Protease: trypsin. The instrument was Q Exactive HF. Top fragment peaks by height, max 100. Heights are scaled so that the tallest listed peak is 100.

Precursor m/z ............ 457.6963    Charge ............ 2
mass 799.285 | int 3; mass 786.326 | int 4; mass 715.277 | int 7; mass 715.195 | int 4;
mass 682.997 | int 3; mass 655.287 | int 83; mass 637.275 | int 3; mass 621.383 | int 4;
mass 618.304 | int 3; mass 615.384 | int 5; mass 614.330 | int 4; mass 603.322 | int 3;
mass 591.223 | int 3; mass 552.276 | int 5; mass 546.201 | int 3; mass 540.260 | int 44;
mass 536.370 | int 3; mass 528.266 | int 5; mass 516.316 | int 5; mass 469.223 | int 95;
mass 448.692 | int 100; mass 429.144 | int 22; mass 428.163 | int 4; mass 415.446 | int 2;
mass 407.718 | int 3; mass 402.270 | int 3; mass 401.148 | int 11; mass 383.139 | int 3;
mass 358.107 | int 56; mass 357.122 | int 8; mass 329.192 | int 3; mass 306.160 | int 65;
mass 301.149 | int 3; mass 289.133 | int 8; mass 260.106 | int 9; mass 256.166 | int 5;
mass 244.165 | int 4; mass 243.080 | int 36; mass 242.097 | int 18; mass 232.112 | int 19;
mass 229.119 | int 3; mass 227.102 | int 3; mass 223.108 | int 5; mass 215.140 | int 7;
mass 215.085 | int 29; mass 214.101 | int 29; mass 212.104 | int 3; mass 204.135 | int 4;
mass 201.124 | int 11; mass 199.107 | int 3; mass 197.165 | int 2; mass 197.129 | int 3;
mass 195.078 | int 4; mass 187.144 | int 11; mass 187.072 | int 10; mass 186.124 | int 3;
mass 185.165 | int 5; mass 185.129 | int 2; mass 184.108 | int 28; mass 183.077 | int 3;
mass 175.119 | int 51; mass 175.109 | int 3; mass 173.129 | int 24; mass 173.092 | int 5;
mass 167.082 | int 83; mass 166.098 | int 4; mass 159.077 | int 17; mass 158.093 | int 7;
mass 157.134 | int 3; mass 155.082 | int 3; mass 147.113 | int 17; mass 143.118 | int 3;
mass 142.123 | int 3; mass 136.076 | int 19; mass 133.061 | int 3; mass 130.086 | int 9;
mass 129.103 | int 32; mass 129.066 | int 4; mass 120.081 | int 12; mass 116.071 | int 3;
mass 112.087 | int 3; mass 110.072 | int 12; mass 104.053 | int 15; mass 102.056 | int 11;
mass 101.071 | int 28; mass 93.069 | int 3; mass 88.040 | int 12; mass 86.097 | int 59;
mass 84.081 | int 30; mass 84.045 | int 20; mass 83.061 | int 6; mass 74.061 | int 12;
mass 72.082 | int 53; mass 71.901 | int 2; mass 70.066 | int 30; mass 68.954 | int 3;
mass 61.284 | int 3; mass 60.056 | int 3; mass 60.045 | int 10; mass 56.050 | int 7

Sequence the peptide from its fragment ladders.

For the precursor at m/z 457.6963 in charge state 2+, the neutral mass is 913.378 Da.

y fragments, read from the C-terminus, starting with one water and one proton (19.018):
y1 175.119: +156.101 = R
y2 306.160: +131.041 = M
y3 469.223: +163.063 = Y
y4 540.260: +71.037 = A
y5 655.287: +115.027 = D
y6 786.326: +131.039 = M
The last y ion falls 128.06 short of MH+, which corresponds to Q

Matched peptide: QMDAYMR. Calculated mass: 913.379 Da.

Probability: 99%
Fragment ions:
immonium Q-NH3 84.045
immonium D 88.040
a1 101.071
immonium M 104.053
immonium R-NH3 112.087
immonium Y 136.076
y1-NH3 158.093
int DA-CO 159.077
y1 175.119
int DA 187.072
a2 232.112
b2-H2O 242.097
b2-NH3 243.080
b2 260.106
y2-NH3 289.133
y2 306.160
b3-H2O 357.122
b3-NH3 358.107
b4-H2O 428.163
b4-NH3 429.144
prec-H2O++ 448.692
y3 469.223
y4 540.260
b5-H2O 591.223
y5-H2O 637.275
y5 655.287
y6 786.326